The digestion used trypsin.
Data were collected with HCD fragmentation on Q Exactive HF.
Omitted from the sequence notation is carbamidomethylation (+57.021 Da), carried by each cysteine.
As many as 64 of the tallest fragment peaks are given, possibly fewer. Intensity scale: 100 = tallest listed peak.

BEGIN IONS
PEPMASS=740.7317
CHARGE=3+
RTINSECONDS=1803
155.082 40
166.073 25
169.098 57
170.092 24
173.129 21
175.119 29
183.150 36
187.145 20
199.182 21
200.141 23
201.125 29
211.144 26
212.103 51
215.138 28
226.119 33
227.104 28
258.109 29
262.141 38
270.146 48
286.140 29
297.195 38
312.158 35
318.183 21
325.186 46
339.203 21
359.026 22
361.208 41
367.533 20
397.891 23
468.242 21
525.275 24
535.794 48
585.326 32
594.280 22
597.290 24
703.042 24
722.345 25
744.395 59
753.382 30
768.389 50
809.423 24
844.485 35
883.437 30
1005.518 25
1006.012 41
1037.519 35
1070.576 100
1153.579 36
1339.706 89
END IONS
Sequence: IPGGLS[Formyl]EAKPATPEIQEIVDK
P(correct): 0.75
Also possible: IPGGLSEAK[Formyl]PATPEIQEIVDK (confidence 0.05)
The doubt is over which residue is modified.
Peaks accounted for under the best match: a2 = 183.150; b2 = 211.144; int. PGG = 212.103; y2 = 262.141; int. PAT = 270.146; int. GLS[Formyl] = 286.140; a4 = 297.195; b4 = 325.186; y3 = 361.208; int. PEIQ = 468.242; b11++ = 525.275; y9++ = 535.794; y5-H2O = 585.326; int. PEIQE = 597.290; b8 = 753.382; b16++ = 809.423; y7 = 844.485; y16-NH3++ = 883.437; y19++ = 1005.518; y19++ M+1 = 1006.012; b20++ = 1037.519; y9 = 1070.576; y12 = 1339.706